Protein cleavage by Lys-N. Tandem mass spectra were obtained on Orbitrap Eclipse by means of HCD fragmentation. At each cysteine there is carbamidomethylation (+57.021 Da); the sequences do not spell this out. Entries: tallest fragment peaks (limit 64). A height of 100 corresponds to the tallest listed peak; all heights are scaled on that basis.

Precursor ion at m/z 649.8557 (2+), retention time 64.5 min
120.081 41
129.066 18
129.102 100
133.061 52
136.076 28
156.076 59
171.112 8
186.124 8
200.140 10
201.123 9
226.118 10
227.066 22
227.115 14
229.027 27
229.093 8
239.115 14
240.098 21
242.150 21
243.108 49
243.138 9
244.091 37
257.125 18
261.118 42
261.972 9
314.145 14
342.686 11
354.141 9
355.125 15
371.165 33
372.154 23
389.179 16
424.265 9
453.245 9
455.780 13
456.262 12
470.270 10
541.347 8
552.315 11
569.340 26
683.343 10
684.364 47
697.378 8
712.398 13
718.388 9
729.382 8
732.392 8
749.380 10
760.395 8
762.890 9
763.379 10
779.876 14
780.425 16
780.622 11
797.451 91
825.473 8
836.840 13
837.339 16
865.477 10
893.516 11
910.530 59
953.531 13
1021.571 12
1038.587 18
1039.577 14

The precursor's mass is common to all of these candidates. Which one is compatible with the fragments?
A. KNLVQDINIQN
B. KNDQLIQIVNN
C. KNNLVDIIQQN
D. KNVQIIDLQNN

Candidate C: KNNLVDIIQQN. Ion types: b and y; matched: 3 for A, 3 for B, 10 for C and 2 for D.

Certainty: confident
Explained peaks:
133.061 y_1
226.118 b_2-NH3
243.108 y_2-H2O
244.091 y_2-NH3
261.118 y_2
342.686 b_6++
371.165 y_3-H2O
372.154 y_3-NH3
389.179 y_3
453.245 b_4-NH3
470.270 b_4
541.347 a_5
552.315 b_5-NH3
569.340 b_5
684.364 b_6
780.425 b_7-NH3
797.451 b_7
893.516 b_8-NH3
910.530 b_8
1021.571 b_9-NH3
1038.587 b_9